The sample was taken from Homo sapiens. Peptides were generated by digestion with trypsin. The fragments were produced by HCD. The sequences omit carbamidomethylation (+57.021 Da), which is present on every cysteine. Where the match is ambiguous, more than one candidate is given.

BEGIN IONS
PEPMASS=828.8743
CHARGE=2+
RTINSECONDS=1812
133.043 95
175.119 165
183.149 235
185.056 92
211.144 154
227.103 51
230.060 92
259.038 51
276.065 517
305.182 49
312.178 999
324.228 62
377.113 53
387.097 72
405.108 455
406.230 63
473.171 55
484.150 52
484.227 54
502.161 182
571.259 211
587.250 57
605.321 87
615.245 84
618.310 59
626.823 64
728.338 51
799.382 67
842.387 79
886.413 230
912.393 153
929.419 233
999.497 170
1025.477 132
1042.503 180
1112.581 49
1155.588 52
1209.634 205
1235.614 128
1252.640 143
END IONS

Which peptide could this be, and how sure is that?
CDEPILSNR(+0.98)SGDHR, almost certain

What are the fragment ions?
y1 (175.12); y2 (312.18); y4 (484.23); y5 (571.26); y7 (842.39); y9 (1042.50); y10 (1155.59); y11 (1252.64); y11 2+ (626.82); b2 (276.07); b3 (405.11); b4 (502.16); b5 (615.25); y9-NH3 (1025.48); y11-NH3 (1235.61); y11-NH3 2+ (618.31); b3-H2O (387.10); b4-H2O (484.15); a1 (133.04); a3 (377.11); a5 (587.25); int PI-CO (183.15); int PI (211.14); int EP (227.10); int PIL (324.23)

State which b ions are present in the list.
b2, b3, b4 and b5.

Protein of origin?
Phosphatidylethanolamine-binding protein 1 (PEBP1, P30086), residues 133 to 146.

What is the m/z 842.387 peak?
m/z 842.387: y7, the last 7 residues (NRSGDHR), charge 1+.